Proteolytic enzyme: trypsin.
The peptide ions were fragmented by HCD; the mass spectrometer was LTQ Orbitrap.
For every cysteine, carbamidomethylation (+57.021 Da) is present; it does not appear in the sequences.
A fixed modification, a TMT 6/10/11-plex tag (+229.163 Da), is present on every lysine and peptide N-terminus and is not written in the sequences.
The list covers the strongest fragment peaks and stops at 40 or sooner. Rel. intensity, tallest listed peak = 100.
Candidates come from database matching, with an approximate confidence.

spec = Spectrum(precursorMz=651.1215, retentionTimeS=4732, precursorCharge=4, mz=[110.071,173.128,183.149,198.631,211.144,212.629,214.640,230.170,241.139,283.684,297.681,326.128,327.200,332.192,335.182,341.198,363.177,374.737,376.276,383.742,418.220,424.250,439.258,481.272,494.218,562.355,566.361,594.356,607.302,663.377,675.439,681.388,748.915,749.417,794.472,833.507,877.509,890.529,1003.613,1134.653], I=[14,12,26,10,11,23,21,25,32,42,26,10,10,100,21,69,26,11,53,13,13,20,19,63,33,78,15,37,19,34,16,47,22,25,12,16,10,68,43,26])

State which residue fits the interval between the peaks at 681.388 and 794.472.
The residue matching the gap of 113.084 is leucine or isoleucine (L/I), residue mass 113.084.

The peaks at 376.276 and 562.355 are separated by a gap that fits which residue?
The distance between the peaks is 186.079, which fits the residue mass of tryptophan (W), 186.079.

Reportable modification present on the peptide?
The answer is no.

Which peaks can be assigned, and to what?
376.276  y1
562.355  y2
675.439  y3
833.507  y5
890.529  y6
1003.613  y7
1134.653  y8
748.915  y12++
424.250  b2
212.629  b2++
481.272  b3
241.139  b3++
594.356  b4
297.681  b4++
681.388  b5
341.198  b5++
794.472  b6
663.377  b5-H2O
332.192  b5-H2O++
877.509  b7-H2O
439.258  b7-H2O++
566.361  a4
183.149  internal-PL-CO
211.144  internal-PL
326.128  internal-GHM
363.177  internal-PAGH
494.218  internal-PAGHM
607.302  internal-PAGHMI
110.071  H immonium
230.170  intact tag
749.417  y12++ M+1

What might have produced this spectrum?
1. GHGLSITPLPAGHMIGGTIWK - 99%